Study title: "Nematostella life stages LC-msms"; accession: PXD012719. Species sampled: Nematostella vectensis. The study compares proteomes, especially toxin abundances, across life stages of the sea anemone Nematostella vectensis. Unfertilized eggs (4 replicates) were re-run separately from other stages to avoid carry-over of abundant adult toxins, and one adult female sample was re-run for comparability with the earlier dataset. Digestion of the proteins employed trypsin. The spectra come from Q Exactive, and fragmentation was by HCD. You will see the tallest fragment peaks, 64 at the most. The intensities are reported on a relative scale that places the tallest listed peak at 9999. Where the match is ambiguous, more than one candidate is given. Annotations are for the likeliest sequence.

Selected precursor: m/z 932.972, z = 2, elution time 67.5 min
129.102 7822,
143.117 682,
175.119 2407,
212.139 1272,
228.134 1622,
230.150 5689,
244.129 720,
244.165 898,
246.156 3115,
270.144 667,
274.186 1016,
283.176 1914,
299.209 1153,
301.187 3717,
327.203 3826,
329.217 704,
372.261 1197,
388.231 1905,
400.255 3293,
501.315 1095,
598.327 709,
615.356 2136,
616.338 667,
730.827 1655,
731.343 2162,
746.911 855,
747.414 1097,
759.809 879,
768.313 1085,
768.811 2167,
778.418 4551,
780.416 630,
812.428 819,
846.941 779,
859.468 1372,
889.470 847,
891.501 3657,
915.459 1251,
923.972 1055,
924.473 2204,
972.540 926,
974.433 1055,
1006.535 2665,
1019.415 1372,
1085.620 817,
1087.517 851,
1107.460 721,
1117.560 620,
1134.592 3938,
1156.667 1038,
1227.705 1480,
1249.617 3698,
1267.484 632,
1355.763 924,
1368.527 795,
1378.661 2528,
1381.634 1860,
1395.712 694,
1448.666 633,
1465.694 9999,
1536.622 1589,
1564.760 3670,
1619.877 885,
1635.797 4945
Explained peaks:
1465.694 y12
230.150 b2
1635.797 y14
778.418 y6
1134.592 y9
327.203 internal LNV
301.187 b3
1249.617 y10
1564.760 y13
891.501 y7
400.255 b4
1006.535 y8
1378.661 y11
175.119 y1
924.473 prec-H2O++ isotope
615.356 y5
283.176 b3-H2O
388.231 y3
228.134 internal NL
212.139 b2-H2O
372.261 a4
299.209 internal KAV
501.315 y4
923.972 prec-H2O++
974.433 b9
274.186 y2
1087.517 b10
1448.666 y12-NH3
1117.560 y9-NH3
Candidate: TKAVSEDQDIYNLNVR
Confidence in the match: very strong
Close rivals: n/a
Modified residues: none; Formula: C79H129N23O29; Monoisotopic mass: 1863.9327 Da; Intensity explained: 63%; Bonds covered: 14 of 15; Order not fixed by the main ion series: T1-K2